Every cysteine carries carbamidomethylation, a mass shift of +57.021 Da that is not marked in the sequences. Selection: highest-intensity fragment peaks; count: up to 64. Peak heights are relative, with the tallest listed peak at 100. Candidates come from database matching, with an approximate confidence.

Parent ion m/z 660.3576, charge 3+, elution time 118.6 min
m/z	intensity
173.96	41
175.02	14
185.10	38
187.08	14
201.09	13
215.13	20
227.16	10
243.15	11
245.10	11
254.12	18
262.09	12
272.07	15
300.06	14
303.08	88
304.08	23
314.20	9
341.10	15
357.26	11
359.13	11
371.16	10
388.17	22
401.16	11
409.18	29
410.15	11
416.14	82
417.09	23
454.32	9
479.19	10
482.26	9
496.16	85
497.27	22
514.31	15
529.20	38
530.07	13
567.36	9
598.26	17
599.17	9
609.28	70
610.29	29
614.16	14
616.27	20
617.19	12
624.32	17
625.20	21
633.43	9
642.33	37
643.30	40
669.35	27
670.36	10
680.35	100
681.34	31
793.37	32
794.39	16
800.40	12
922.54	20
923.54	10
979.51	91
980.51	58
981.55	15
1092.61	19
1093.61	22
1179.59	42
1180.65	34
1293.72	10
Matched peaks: b1+ = 173.96; y2-NH3+ = 245.10; y2+ = 262.09; b2+ = 303.08; a3+ = 388.17; y3+ = 409.18; y3+ M+1 = 410.15; b3+ = 416.14; b3+ M+1 = 417.09; y4-NH3+ = 479.19; y4+ = 496.16; y4+ M+1 = 497.27; b4+ or b10++ = 529.20; b5-H2O+ = 598.26; y5+ = 609.28; y5+ M+1 = 610.29; b5+ = 616.27; b6-H2O+ = 669.35; b6-H2O+ M+1 = 670.36; y6+ = 680.35; y6+ M+1 = 681.34; y7+ = 793.37; y7+ M+1 = 794.39; b7+ = 800.40; y8+ = 922.54; y8+ M+1 = 923.54; y9+ = 979.51; y9+ M+1 = 980.51; y10+ = 1092.61; y11+ = 1179.59; y11+ M+1 = 1180.65
Peptide candidates:
  [Acetyl]-MELLSALSLGELALSFSR	99%
Modifications: acetylation on the N-terminus
Chemical formula: C88H147N21O28S
Mass error: +3.3 ppm
Share of listed intensity explained: 68%
Cleavages seen: 14 of 17
From protein: Trimeric intracellular cation channel type A (TMEM38A, Q9H6F2)
Residues: 1-18
Species: Homo sapiens

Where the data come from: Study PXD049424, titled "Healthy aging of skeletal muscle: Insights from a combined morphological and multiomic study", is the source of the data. The sample comes from Homo sapiens. Conditions of this sample: material: skeletal muscle biopsy; clinical group: healthy (no neuromuscular disorder); extract: whole tissue protein lysate, tryptic digest. Proteins were subjected to digestion with trypsin. The peptide ions were fragmented by HCD; the mass spectrometer was Orbitrap Fusion Lumos. Expect fragment mass errors of up to 0.5 m/z.